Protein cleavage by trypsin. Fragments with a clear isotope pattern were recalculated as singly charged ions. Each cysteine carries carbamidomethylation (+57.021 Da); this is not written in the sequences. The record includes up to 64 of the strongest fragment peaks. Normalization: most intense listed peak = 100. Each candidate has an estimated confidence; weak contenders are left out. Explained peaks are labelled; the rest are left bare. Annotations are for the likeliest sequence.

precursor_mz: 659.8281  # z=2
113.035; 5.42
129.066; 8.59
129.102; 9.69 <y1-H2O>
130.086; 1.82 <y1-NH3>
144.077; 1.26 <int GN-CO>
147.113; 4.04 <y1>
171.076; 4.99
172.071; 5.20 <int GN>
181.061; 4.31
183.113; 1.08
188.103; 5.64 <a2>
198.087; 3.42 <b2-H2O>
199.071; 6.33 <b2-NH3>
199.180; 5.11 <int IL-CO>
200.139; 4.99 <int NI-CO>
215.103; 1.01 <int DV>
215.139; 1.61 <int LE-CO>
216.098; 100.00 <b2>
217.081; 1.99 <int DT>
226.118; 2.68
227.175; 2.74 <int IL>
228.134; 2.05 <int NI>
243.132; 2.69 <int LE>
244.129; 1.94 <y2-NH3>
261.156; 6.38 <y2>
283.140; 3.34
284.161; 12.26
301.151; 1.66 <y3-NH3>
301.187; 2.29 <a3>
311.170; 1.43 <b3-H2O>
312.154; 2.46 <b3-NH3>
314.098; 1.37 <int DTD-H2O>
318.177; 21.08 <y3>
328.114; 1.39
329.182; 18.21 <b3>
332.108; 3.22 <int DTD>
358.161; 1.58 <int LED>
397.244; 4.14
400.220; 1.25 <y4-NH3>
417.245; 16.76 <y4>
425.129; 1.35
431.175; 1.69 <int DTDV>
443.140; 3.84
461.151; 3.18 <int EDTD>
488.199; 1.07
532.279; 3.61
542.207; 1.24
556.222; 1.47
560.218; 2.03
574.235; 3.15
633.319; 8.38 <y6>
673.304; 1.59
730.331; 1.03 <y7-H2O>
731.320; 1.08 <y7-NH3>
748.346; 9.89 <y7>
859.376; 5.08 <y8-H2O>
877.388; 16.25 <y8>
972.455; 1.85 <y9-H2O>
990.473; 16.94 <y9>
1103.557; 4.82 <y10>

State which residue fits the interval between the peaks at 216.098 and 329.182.
The two peaks differ by 113.084; this matches leucine or isoleucine (L/I), residue mass 113.084.

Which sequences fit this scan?
TNILEDTDVGNK (confidence 99%)

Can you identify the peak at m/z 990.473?
Peak m/z 990.473 -> y9: the last 9 residues (LEDTDVGNK), charge 1+.

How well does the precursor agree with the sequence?
The expected m/z is 659.8279, making the error +0.3 ppm.